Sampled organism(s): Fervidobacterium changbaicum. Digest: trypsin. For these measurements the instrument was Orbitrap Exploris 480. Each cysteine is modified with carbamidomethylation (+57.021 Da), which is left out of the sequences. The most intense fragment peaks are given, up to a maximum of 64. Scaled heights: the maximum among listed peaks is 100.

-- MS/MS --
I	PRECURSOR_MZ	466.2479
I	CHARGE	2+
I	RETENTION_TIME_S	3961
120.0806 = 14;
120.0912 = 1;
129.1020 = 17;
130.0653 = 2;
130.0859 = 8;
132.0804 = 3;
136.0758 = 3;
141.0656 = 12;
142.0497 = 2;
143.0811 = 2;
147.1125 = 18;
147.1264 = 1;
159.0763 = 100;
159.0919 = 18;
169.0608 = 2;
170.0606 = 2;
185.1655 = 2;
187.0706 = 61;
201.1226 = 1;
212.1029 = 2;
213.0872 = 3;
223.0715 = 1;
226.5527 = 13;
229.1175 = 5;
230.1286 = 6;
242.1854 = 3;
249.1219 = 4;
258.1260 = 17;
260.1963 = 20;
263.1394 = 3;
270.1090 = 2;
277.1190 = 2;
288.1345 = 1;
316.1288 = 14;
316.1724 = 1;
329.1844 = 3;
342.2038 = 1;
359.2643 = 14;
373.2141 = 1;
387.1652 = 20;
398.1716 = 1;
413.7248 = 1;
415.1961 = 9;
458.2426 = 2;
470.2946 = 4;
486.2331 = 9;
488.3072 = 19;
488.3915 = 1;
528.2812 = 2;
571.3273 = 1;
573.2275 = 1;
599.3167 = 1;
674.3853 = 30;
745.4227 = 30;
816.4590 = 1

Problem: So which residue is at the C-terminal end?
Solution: Lysine, symbol K.

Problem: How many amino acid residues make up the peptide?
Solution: It contains 8 residues.

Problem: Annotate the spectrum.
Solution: 147.1125 is y_1 +K, 260.1963 is y_2 +L, 359.2643 is y_3 +V, 488.3072 is y_4 +E, 674.3853 is y_5 +W, 745.4227 is y_6 +A, 373.2141 is y_6++, 816.4590 is y_7 +A, 187.0706 is b_2 +DA, 573.2275 is b_5 +AWE, 129.1020 is y_1-H2O, 130.0859 is y_1-NH3, 242.1854 is y_2-H2O, 470.2946 is y_4-H2O, 329.1844 is y_5-NH3++, 169.0608 is b_2-H2O, 159.0763 is a_2, 143.0811 is int. AA, 201.1226 is int. EV-CO, 229.1175 is int. EV, 288.1345 is int. WE-CO, 316.1288 is int. WE, 342.2038 is int. EVL, 387.1652 is int. AWE, 415.1961 is int. WEV, 486.2331 is int. AWEV, 528.2812 is int. WEVL, 159.0919 is imm W

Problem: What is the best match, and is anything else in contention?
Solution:
1. DAAWEVLK, very strong

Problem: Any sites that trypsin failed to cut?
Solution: None present.